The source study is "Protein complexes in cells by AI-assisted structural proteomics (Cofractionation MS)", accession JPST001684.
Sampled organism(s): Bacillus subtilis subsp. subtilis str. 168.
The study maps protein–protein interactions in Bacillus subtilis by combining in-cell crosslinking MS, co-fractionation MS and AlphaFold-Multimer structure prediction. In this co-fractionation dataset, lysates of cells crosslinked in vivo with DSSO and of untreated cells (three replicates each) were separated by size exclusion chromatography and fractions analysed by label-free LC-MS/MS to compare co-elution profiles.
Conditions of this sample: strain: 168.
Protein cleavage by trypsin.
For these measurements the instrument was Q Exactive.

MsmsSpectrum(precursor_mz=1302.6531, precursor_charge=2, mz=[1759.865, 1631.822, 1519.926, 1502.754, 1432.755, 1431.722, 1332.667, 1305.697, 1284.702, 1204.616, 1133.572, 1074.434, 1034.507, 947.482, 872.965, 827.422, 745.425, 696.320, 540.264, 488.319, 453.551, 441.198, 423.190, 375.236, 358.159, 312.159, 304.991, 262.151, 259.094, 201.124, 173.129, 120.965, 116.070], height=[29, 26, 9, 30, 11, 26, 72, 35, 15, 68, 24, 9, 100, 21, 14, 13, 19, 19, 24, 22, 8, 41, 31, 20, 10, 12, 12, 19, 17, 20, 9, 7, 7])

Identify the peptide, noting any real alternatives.
EEVTVSSLQEAVQAVSSDQELLSR, near certain

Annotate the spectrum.
1034.507 (y9), 1332.667 (y12), 1204.616 (y11), 441.198 (b4-H2O), 1502.754 (y14), 1759.865 (y16), 1631.822 (y15), 1431.722 (y13), 1133.572 (y10), 540.264 (b5-H2O), 488.319 (y4), 947.482 (y8), 375.236 (y3), 201.124 (int(VT)), 745.425 (y6), 262.151 (y2), 259.094 (b2), 827.422 (b8-H2O), 358.159 (b3), 173.129 (int(VT-CO))

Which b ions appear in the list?
b2 and b3.

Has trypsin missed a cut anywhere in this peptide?
Missed sites: 0.